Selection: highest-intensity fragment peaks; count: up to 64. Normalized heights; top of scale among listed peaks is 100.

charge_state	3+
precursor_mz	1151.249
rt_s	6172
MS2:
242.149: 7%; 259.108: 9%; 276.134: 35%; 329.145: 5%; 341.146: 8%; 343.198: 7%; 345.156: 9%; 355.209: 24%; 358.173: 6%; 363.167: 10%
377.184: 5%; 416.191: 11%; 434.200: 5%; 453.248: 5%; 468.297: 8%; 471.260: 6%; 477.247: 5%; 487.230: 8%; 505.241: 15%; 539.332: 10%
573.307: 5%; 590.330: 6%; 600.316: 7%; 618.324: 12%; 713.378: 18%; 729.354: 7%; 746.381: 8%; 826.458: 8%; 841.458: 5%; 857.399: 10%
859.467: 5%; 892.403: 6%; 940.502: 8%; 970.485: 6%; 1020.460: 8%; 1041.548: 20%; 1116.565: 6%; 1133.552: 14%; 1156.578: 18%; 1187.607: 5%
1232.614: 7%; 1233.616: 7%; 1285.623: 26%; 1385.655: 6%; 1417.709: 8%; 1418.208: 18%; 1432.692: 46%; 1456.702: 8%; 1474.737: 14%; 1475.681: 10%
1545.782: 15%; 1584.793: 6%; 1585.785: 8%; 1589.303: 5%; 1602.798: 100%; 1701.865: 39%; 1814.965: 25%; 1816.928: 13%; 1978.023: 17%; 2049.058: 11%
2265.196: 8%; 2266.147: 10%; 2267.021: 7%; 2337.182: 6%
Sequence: FQSAAIGALQEASEAYLVGLFEDTNLC(+71.04)AIHAK
Conf.: probable, 90%
Chemical formula: C154H239N39O49S | Bond coverage: 25 of 31 | Taxon: Homo sapiens | Precursor neutral mass: 3450.725 Da
Peak labels: 242.15: int(LQ), 259.11: b2-NH3, 276.13: b2, 329.15: int(QEA), 343.20: int(SAAI), 345.16: b3-H2O, 355.21: y3, 358.17: int(QSAA), 363.17: b3, 416.19: b4-H2O, 434.20: b4, 468.30: y4, 477.25: a5, 487.23: b5-H2O, 505.24: b5, 539.33: y5, 590.33: a6, 600.32: b6-H2O, 618.32: b6, 713.38: y6, 729.35: b8-NH3, 746.38: b8, 826.46: y7, 841.46: b9-H2O, 859.47: b9, 940.50: y8, 1041.55: y9, 1116.57: b11, 1156.58: y10, 1187.61: b12, 1285.62: y11, 1385.66: b14-H2O, 1417.71: y26++, 1418.21: y26++ isotope, 1432.69: y12, 1456.70: b15-H2O, 1474.74: b15, 1545.78: y13, 1584.79: y14-H2O, 1585.79: y14-NH3, 1602.80: y14, 1701.87: y15, 1814.97: y16, 1978.02: y17, 2049.06: y18

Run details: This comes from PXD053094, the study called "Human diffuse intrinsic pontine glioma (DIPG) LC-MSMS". Organism(s): Homo sapiens. The study examines how H3.3K27M oncohistones drive CREB5/ID1 expression to sustain stem-like states in diffuse intrinsic pontine glioma cells, and how CREB5 cooperates with BRG1. Flag-tag immunoprecipitation coupled with mass spectrometry was used to identify interaction partners of a Flag-tagged bait, compared with an empty-vector control. Recorded for this sample: material: anti-Flag immunoprecipitate from whole-cell lysate; extract: Flag affinity pull-down, SDS-PAGE gel bands. Digestion protease: trypsin. These are HCD spectra acquired on Q Exactive HF.